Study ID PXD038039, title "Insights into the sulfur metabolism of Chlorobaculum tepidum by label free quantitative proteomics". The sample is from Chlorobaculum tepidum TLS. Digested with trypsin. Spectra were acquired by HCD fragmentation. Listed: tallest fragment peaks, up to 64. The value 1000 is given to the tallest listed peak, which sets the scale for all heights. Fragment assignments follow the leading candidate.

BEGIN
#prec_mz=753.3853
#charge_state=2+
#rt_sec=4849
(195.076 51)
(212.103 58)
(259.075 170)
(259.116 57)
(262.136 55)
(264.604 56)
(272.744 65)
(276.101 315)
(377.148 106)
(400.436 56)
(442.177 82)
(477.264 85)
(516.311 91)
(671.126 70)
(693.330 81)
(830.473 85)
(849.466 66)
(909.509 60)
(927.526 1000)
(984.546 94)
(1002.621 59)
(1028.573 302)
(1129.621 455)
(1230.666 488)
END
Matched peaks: 516.311 = y4 | 830.473 = y7 | 927.526 = y8 | 1028.573 = y9 | 1129.621 = y10 | 1230.666 = y11 | 276.101 = b2 | 377.148 = b3 | 909.509 = y8-H2O | 212.103 = b2-CH4SO | 259.075 = b2-NH3
Ranked matches: {"M(+15.99)QTTTPSNIIVER": "99%"}
Modifications: oxidation on M1
Calculated monoisotopic mass: 1504.7555 Da
Explained intensity: 78%
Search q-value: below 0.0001
Protein's organism: Chlorobaculum tepidum
Neutral mass: 1504.756 Da